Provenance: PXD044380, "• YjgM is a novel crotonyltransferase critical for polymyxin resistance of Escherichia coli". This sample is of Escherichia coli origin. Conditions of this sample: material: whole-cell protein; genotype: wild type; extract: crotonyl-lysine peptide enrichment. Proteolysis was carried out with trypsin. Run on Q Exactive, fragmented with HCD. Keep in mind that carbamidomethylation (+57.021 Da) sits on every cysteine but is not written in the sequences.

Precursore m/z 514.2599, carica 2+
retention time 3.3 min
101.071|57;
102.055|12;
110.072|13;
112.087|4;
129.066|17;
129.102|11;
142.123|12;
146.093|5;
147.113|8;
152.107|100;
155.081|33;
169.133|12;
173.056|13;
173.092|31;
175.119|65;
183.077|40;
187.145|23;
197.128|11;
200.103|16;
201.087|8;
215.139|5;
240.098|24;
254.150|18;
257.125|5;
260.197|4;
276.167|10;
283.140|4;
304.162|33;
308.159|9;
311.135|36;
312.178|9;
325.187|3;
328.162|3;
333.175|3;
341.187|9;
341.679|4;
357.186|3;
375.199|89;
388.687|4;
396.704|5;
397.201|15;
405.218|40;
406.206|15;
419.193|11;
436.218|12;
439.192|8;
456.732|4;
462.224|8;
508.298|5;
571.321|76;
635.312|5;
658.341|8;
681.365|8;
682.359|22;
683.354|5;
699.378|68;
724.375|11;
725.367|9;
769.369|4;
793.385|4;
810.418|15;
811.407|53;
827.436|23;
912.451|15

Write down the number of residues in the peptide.
Its length is 8 residues.

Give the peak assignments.
- 375.199: y_3+
- 571.321: y_4+
- 699.378: y_5+
- 175.119: y_1+
- 101.071: Q immonium
- 405.218: y_6-H2O++
- 183.077: b_2-H2O+
- 311.135: b_3-H2O+
- 304.162: y_2+
- 173.092: a_2+
- 827.436: y_6+
- 682.359: y_5-NH3+
- 200.103: int(AQ)
- 810.418: y_6-NH3+
- 102.055: a_1+
- 341.187: y_5-H2O++
- 681.365: y_5-H2O+
- 439.192: b_4-H2O+
- 201.087: b_2+
- 257.125: int(QQ)
- 635.312: b_5-H2O+
- 341.679: y_5-NH3++
- 112.087: R-NH3 immonium
- 325.187: int(QK(cr))
- 328.162: int(AQQ)
- 357.186: y_3-H2O+

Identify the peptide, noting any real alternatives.
EAQQK(cr)AER [high, 99%]

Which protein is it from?
Translation initiation factor IF-2 (infB, P0A706), residues 127 to 134.

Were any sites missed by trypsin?
None.

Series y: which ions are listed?
y1, y2, y3, y4, y5 and y6.

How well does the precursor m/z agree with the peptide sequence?
From the calculated m/z, 514.2620, an error of -4.1 ppm follows.